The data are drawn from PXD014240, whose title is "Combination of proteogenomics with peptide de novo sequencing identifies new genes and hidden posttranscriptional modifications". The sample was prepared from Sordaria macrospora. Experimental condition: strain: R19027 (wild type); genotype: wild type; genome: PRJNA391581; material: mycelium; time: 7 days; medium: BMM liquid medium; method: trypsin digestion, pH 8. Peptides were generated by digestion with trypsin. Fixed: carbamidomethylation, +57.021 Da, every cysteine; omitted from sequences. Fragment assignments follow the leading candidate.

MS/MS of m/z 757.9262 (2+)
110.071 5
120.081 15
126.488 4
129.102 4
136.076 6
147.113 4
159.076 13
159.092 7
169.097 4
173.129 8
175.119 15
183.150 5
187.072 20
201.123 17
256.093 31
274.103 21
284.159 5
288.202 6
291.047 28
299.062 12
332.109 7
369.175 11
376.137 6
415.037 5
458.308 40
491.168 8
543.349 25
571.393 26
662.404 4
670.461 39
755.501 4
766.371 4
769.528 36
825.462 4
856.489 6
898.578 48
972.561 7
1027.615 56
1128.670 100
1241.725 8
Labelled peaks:
* 175.12 = y1+
* 288.20 = y2+
* 458.31 = y4+
* 571.39 = y5+
* 670.46 = y6+
* 769.53 = y7+
* 898.58 = y8+
* 1027.62 = y9+
* 1128.67 = y10+
* 187.07 = b2+
* 274.10 = b3+
* 256.09 = b3-H2O+
* 369.18 = b4-H2O+
* 159.08 = a2+
* 173.13 = int(SL-CO)
* 201.12 = int(SL)
Rank 1: DASLTEEVVLGLLR - 0.99
Share of listed intensity explained: 72% | Bond coverage: 11 of 13 | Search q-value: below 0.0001 | Protein match: Serine/threonine-protein phosphatase 2A 56 kDa regulatory subunit (SMACR_02633, A0A8S9A3A6) | Residues: 414-427 | Taxon: Sordaria macrospora | Order taken from the database: D1-A2, G11-L12